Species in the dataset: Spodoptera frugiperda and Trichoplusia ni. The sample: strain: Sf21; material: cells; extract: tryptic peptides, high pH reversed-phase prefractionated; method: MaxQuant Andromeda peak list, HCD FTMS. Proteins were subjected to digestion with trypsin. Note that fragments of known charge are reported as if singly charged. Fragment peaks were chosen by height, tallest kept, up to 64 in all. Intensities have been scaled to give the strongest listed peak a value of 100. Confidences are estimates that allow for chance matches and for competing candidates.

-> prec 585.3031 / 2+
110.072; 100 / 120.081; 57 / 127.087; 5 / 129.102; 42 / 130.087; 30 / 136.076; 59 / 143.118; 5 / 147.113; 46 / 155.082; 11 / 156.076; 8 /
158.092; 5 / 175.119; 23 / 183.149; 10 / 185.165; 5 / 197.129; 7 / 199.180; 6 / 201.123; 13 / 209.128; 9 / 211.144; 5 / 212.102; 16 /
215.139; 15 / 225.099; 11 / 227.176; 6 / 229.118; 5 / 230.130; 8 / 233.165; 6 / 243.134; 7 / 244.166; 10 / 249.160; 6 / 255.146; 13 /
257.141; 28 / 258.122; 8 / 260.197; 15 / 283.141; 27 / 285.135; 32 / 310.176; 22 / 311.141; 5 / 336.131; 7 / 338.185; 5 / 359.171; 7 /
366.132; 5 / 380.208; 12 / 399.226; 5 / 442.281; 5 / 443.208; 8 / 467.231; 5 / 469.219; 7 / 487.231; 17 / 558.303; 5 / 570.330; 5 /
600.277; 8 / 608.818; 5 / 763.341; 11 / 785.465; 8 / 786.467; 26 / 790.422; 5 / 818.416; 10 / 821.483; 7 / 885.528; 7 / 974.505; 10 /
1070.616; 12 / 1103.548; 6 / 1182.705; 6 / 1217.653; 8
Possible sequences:
1) HFISDYFLK (prob. 0.99)
Chemical formula: C58H80N12O14
Monoisotopic mass: 1168.5917 Da
Error: -0.0 ppm
Share of listed intensity explained: 52%
Protein match: SFRICE_019797 (SFRICE_019797, A0A2H1WT42)
Species: Spodoptera frugiperda
Peak identities: 110.072 imm(H); 120.081 imm(F); 129.102 y1-H2O; 130.087 y1-NH3; 136.076 imm(Y); 147.113 y1; 201.123 internal IS; 257.141 a2; 260.197 y2; 285.135 b2; 311.141 internal YF; 366.132 internal SDY; 380.208 b3-H2O; 570.330 y4; 600.277 b5; 763.341 b6